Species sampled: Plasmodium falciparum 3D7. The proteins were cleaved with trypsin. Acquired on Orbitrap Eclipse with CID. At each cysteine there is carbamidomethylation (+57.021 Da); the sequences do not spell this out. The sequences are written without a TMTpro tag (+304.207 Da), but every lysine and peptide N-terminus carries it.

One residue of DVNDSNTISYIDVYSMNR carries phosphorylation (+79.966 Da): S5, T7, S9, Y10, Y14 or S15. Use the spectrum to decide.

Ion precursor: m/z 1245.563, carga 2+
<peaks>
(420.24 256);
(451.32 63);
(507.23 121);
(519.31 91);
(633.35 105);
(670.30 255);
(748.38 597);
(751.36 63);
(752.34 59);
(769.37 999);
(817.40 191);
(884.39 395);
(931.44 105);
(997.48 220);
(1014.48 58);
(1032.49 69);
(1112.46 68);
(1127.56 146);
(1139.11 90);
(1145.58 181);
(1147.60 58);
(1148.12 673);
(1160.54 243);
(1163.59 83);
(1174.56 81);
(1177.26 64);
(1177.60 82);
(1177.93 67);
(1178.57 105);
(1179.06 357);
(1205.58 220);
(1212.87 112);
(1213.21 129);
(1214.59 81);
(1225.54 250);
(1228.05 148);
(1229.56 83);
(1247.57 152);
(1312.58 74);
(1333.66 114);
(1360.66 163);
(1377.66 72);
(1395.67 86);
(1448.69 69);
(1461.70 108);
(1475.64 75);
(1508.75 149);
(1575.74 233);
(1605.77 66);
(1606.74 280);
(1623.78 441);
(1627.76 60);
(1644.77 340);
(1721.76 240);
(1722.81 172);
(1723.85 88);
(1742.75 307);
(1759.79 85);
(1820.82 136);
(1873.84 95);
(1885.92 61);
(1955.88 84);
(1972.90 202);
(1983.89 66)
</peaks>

The modification is located at S5, i.e. DVNDS(+79.97)NTISYIDVYSMNR. Localization to S5 is in line with y12 at 1461.70 and y13 at 1575.74; localization to T7 is not. Agreement with y10 at 1247.57, y11 at 1360.66 and y13 at 1575.74 is found for S5 but not for S9. y9 at 1160.54, y11 at 1360.66 and y13 at 1575.74 can be matched with the modification on S5, but not with it on Y10.

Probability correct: 0.99
Marked peaks:
507.23	y4
670.30	y5
769.37	y6
884.39	y7
997.48	y8
1160.54	y9
1247.57	y10
1360.66	y11
1461.70	y12
1575.74	y13
1742.75	y14
420.24	b1
519.31	b2
633.35	b3
748.38	b4
1606.74	b11
1721.76	b12
1820.82	b13
1983.89	b14
751.36	y6-H2O
752.34	y6-NH3
1229.56	y10-H2O
1644.77	y14-H3PO4
1759.79	y15-H3PO4
1873.84	y16-H3PO4
1972.90	y17-H3PO4
817.40	b5-H3PO4
931.44	b6-H3PO4
1032.49	b7-H3PO4
1112.46	b7-H2O
1145.58	b8-H3PO4
1225.54	b8-H2O
1312.58	b9-H2O
1395.67	b10-H3PO4
1475.64	b10-H2O
1508.75	b11-H3PO4
1623.78	b12-H3PO4
1885.92	b14-H3PO4
1955.88	a14